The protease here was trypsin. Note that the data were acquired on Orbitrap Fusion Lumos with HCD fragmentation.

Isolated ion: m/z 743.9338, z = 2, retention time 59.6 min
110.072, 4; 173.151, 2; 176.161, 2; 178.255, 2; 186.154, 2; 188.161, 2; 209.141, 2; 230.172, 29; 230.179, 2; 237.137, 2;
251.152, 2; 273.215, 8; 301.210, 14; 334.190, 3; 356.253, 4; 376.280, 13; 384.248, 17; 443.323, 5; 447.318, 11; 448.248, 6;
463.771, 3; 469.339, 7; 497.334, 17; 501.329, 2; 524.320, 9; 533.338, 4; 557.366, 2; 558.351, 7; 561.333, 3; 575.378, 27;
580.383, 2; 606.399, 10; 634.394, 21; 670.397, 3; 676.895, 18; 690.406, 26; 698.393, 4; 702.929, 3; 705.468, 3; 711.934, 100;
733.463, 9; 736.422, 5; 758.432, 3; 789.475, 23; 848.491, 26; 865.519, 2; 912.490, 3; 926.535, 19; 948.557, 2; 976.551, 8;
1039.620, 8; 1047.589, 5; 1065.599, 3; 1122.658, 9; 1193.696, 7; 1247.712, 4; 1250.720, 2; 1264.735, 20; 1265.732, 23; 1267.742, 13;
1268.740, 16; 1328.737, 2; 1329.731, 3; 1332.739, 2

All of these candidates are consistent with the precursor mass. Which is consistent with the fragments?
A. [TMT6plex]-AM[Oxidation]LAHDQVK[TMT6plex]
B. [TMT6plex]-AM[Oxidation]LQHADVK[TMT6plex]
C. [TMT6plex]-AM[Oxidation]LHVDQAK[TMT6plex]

C

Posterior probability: 0.99
What each peak is:
711.934 precursor-CH4SO++
230.172 whole tag
575.378 y3
690.406 y4
848.491 b6-CH4SO
789.475 y5
634.394 b4-CH4SO
926.535 y6
384.248 b2-CH4SO
497.334 b3-CH4SO
301.210 b1
376.280 y1
447.318 y2
1122.658 y8-CH4SO
733.463 b5-CH4SO
273.215 a1
976.551 b7-CH4SO
1039.620 y7
558.351 y3-NH3
448.248 b2
1047.589 b8-CH4SO
698.393 b4
110.072 immonium H
533.338 a3
912.490 b6
463.771 y6++
561.333 b3
670.397 a4
557.366 y3-H2O